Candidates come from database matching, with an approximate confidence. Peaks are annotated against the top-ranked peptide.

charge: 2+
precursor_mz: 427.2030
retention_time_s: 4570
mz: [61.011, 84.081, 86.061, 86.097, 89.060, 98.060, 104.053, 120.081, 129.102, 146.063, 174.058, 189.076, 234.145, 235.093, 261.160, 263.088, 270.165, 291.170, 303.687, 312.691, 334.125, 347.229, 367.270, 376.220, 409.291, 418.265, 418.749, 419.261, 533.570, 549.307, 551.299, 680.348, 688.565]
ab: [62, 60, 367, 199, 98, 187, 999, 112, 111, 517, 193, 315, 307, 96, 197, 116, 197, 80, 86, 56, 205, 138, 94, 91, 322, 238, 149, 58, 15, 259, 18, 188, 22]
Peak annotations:
| m/z | ion |
|---|---|
| 234.145 | y2 +SK |
| 347.229 | y3 +L |
| 418.265 | y4 +A |
| 549.307 | y5 +M |
| 680.348 | y6 +M |
| 174.058 | b1 +[Acetyl]-M |
| 129.102 | y1-H2O |
| 146.063 | a1 |
| 235.093 | internal-MM-CO |
| 263.088 | internal-MM |
| 334.125 | internal-MMA |
| 84.081 | immonium K-NH3 |
| 86.097 | immonium L/I |
| 104.053 | immonium M |
Leading candidate: [Acetyl]-MMMALSK (0.99)
Molecular formula: C35H64N8O10S3; Mass error: +0.8 ppm; Share of listed intensity explained: 59%; Bonds covered: 5 of 6; Neutral mass: 852.391 Da; Order not fixed by the main ion series: S6-K7

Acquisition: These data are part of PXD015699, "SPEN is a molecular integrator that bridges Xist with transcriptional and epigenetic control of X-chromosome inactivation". Source species: Mus musculus. Conditions of this sample: material: nuclear extract; extract: GFP-trap immunoprecipitate. Proteins were digested with trypsin. Instrument: Q Exactive HF-X; fragmentation: HCD.